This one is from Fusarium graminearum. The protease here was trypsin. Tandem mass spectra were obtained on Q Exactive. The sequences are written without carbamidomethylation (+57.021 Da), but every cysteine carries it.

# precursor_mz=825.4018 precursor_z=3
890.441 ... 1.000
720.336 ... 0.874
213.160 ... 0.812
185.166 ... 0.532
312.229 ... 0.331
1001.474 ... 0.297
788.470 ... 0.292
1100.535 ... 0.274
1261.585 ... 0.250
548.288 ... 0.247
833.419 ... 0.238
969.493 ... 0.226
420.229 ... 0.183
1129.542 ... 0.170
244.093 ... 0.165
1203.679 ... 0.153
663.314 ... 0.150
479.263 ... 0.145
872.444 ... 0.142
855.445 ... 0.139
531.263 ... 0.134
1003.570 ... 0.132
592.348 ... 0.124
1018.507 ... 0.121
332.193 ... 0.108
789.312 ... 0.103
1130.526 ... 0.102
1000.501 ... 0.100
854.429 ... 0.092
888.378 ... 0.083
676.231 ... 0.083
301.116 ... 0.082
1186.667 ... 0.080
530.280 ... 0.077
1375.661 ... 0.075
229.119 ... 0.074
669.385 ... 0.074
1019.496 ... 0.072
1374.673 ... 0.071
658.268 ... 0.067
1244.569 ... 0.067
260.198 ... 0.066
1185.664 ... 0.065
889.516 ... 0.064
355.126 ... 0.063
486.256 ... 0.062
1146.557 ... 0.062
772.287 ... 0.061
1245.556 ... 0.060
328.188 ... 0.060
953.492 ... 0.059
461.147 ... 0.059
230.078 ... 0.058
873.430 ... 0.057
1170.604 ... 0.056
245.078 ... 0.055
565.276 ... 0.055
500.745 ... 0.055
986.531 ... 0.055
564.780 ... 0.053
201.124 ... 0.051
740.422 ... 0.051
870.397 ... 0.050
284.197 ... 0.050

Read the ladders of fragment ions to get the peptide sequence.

The precursor, m/z 825.4018 with charge state 3+, has neutral mass 2473.184 Da.

Here is the y series, read from the C-terminus and starting from water plus a proton (19.018):
y2 260.198: +241.180 = a gap consistent with K + L/I
y3 420.229: +160.031 = C(+57.02)
y4 548.288: +128.059 = Q
y5 663.314: +115.026 = D
y6 720.336: +57.022 = G
y7 833.419: +113.083 = L/I
y8 890.441: +57.022 = G
y9 1018.507: +128.066 = Q
y10 1146.557: +128.050 = Q
y11 1261.585: +115.028 = D
y12 1374.673: +113.088 = L/I
Spacing between the final y ion and MH+: 1099.52 = an open gap

In the b series, reading runs from the N-terminus and begins at a proton (1.007):
b2 213.160: +212.153 = a gap consistent with L/I + V
b3 312.229: +99.069 = V
b? 669.385: +357.156 = an open gap
b? 740.422: +71.037 = A
b? 855.445: +115.023 = D
b? 969.493: +114.048 = N
b? 1100.535: +131.042 = M

These singly charged ions give only part of the sequence: [212.153]V[357.156]ADNMLDQQGLGDQC[241.180]. L is written for L/I.

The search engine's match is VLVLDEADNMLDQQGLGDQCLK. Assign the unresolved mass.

212.153 = VL (calculated 212.152)
357.156 = LDE (calculated 357.154)
241.180 = LK (calculated 241.179)
Whole peptide: calculated 2473.183 Da, measured 2473.184.

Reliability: very strong, 99%
Fragment assignments: 260.198 y2 +LK, 420.229 y3 +C, 548.288 y4 +Q, 663.314 y5 +D, 720.336 y6 +G, 833.419 y7 +L, 890.441 y8 +G, 1018.507 y9 +Q, 1146.557 y10 +Q, 1261.585 y11 +D, 1374.673 y12 +L, 213.160 b2 +VL, 312.229 b3 +V, 669.385 b6 +LDE, 740.422 b7 +A, 855.445 b8 +D, 969.493 b9 +N, 1100.535 b10 +M, 530.280 y4-H2O, 531.263 y4-NH3, 1000.501 y9-H2O, 1001.474 y9-NH3, 500.745 y9-H2O 2+, 1129.542 y10-NH3, 564.780 y10-H2O 2+, 565.276 y10-NH3 2+, 1244.569 y11-NH3, 185.166 a2, 201.124 int(LD-CO), 229.119 int(LD), 230.078 int(DN), 244.093 int(DQ), 245.078 int(DE), 301.116 int(ADN), 328.188 int(VLD), 461.147 int(GDQC)
Apparently also in the isolation window: VLATAEETGVQAVSLNTPVIFGAGK (3+), giving 284.197 b3, 332.193 y4, 479.263 y5, 592.348 y6, 788.470 y8, 872.444 b9, 889.516 y9, 1170.604 b12, 1203.679 y12